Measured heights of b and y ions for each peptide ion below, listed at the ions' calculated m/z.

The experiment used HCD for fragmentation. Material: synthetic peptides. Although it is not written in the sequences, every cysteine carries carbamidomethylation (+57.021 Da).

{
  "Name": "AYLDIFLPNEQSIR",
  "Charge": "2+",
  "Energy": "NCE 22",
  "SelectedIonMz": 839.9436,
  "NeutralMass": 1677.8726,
  "moz": [175.12, 235.11, 348.19, 375.24, 463.22, 503.29, 576.30, 722.89, 723.37, 746.38, 836.46, 843.43, 956.52, 1103.58, 1216.67, 1331.70, 1444.78],
  "ab": [2.0, 9.0, 4.0, 2.0, 22.0, 2.0, 19.0, 4.0, 27.0, 2.0, 27.0, 100.0, 32.0, 48.0, 6.0, 10.0, 2.0],
  "annotation": ["y1", "b2", "b3", "y3", "b4", "y4", "b5", "y12²⁺", "b6", "y6", "b7", "y7", "y8", "y9", "y10", "y11", "y12"]
}

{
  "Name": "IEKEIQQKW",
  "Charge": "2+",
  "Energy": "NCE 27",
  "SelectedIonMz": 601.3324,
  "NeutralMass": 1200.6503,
  "moz": [205.10, 243.13, 333.19, 371.23, 435.24, 461.25, 480.27, 499.29, 500.27, 544.79, 589.31, 613.36, 702.39, 741.41, 831.44, 869.47, 959.53, 997.57, 1088.57],
  "ab": [23.0, 36.0, 26.0, 12.0, 1.0, 12.0, 100.0, 29.0, 27.0, 46.0, 17.0, 22.0, 23.0, 16.0, 36.0, 27.0, 53.0, 19.0, 14.0],
  "annotation": ["y1", "b2", "y2", "b3", "b7²⁺", "y3", "y7²⁺", "b8²⁺", "b4", "y8²⁺", "y4", "b5", "y5", "b6", "y6", "b7", "y7", "b8", "y8"]
}

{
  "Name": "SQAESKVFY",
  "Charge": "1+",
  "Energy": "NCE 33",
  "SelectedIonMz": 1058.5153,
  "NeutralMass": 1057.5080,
  "moz": [216.10, 287.14, 329.15, 416.18, 503.21, 556.31, 631.30, 643.34, 730.37, 772.39, 843.42, 877.44],
  "ab": [57.0, 49.0, 11.0, 38.0, 31.0, 12.0, 26.0, 14.0, 100.0, 3.0, 2.0, 26.0],
  "annotation": ["b2", "b3", "y2", "b4", "b5", "y4", "b6", "y5", "b7", "y6", "y7", "b8"]
}

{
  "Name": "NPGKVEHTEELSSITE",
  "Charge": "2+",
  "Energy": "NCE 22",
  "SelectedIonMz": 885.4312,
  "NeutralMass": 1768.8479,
  "moz": [148.06, 212.10, 249.11, 362.19, 397.22, 449.22, 496.29, 536.26, 617.81, 625.33, 649.34, 661.32, 687.33, 704.84, 761.38, 762.39, 778.38, 779.88, 811.90, 828.41, 863.44, 992.48, 1008.47, 1121.52, 1145.53, 1234.61, 1321.64, 1373.64, 1408.67, 1521.75],
  "ab": [2.5, 5.1, 36.7, 7.6, 5.1, 7.6, 3.8, 15.2, 17.7, 8.9, 5.1, 29.1, 12.7, 50.6, 100.0, 10.1, 3.8, 20.3, 100.0, 19.0, 6.3, 7.6, 2.5, 8.9, 7.6, 19.0, 6.3, 3.8, 5.1, 5.1],
  "annotation": ["y1", "b2", "y2", "y3", "b4", "y4", "b5", "y5", "b11²⁺", "b6", "y6", "b12²⁺", "y12²⁺", "b13²⁺", "b14²⁺", "b7", "y7", "y14²⁺", "b15²⁺", "y15²⁺", "b8", "b9", "y9", "b10", "y10", "b11", "b12", "y12", "b13", "b14"]
}

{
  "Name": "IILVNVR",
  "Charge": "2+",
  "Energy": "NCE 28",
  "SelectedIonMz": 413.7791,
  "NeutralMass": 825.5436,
  "moz": [175.12, 227.18, 300.70, 340.26, 388.23, 487.30, 600.38, 713.47],
  "ab": [2.0, 18.0, 2.0, 2.0, 6.0, 18.0, 100.0, 15.0],
  "annotation": ["y1", "b2", "y5²⁺", "b3", "y3", "y4", "y5", "y6"]
}

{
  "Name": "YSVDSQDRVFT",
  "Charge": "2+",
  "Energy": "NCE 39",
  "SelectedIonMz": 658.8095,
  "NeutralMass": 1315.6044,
  "moz": [120.07, 251.10, 267.13, 465.20, 476.21, 522.30, 637.33, 765.39, 852.42, 951.42, 967.45, 1050.49, 1066.52, 1153.55],
  "ab": [14.3, 70.1, 15.6, 5.2, 1.3, 46.8, 19.5, 18.2, 100.0, 22.1, 83.1, 3.9, 35.1, 37.7],
  "annotation": ["y1", "b2", "y2", "b4", "b8²⁺", "y4", "y5", "y6", "y7", "b8", "y8", "b9", "y9", "y10"]
}

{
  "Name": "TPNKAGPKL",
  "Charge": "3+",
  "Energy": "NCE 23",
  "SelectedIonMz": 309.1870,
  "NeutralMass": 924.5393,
  "moz": [132.10, 199.11, 260.20, 357.25, 364.23, 397.73, 412.75, 414.27, 441.25, 485.31, 613.40, 727.45],
  "ab": [3.0, 1.0, 3.0, 6.0, 11.0, 3.0, 100.0, 12.0, 2.0, 11.0, 10.0, 16.0],
  "annotation": ["y1", "b2", "y2", "y3", "y7²⁺", "b8²⁺", "y8²⁺", "y4", "b4", "y5", "y6", "y7"]
}

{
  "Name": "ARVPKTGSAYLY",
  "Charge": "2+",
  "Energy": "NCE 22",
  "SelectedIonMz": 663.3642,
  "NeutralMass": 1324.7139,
  "moz": [182.08, 228.15, 295.17, 327.21, 434.75, 458.23, 516.29, 552.36, 572.83, 653.41, 710.43, 774.37, 797.46, 868.50, 999.51, 1031.56, 1098.58, 1144.65],
  "ab": [4.0, 4.0, 9.0, 7.0, 3.0, 3.0, 29.0, 5.0, 100.0, 3.0, 1.0, 1.0, 2.0, 6.0, 4.0, 9.0, 2.0, 2.0],
  "annotation": ["y1", "b2", "y2", "b3", "b9²⁺", "y3", "b10²⁺", "b5", "b11²⁺", "b6", "b7", "y7", "b8", "b9", "y9", "b10", "y10", "b11"]
}

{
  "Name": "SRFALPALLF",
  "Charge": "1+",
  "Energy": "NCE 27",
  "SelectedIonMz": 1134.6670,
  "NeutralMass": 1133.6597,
  "moz": [244.14, 391.21, 462.25, 560.34, 575.33, 673.43, 743.42, 856.50, 969.59],
  "ab": [9.0, 17.0, 16.0, 100.0, 52.0, 14.0, 11.0, 24.0, 91.0],
  "annotation": ["b2", "b3", "b4", "y5", "b5", "y6", "b7", "b8", "b9"]
}